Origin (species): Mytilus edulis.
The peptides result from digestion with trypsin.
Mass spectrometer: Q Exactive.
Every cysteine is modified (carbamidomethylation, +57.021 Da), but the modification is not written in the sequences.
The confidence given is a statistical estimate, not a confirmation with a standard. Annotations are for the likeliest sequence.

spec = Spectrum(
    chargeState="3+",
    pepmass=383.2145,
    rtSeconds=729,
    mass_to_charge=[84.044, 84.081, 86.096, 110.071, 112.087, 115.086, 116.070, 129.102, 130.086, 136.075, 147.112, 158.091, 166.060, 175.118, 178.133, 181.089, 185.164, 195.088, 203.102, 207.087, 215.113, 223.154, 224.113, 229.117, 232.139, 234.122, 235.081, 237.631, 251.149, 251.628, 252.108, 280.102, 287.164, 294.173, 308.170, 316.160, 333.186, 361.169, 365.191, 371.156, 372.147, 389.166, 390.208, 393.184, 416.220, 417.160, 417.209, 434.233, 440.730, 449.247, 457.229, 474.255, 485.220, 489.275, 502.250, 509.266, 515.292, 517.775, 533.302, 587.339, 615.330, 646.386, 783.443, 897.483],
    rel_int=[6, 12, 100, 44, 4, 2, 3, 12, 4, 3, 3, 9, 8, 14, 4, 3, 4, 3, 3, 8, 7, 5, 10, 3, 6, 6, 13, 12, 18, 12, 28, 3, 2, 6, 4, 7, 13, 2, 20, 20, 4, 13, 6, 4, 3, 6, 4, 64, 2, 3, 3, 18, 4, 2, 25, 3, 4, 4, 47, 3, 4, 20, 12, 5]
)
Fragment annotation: L/I immonium at 86.096, H immonium at 110.071, R-17 immonium at 112.087, y1-17 at 158.091, y1 at 175.118, TT internal at 203.102, y2-17 at 215.113, a2 at 223.154, HN-28 internal at 224.113, y2 at 232.139, b2 at 251.149, b4^2+ at 251.628, HN internal at 252.108, b5^2+ at 308.170, y3-17 at 316.160, y3 at 333.186, b3 at 365.191, HNH internal at 389.166, y4-18 at 416.220, y4-17 at 417.209, y4 at 434.233, y8-17^2+ at 440.730, y8^2+ at 449.247, a4 at 474.255, b4-17 at 485.220, b4 at 502.250, y9-17^2+ at 509.266, y5-18 at 515.292, y9^2+ at 517.775, y5 at 533.302, a5 at 587.339, b5 at 615.330, y6 at 646.386, y7 at 783.443, y8 at 897.483
Potential peptides:
#1 IHNHLVTTGR (prob. 0.99)
Modifications: none; Formula: C49H82N18O14; Calculated mass: 1146.6258 Da; Mass error: -3.6 ppm; Explained intensity: 76%; Cleavages seen: 9 of 9; Order not shown by the fragments: none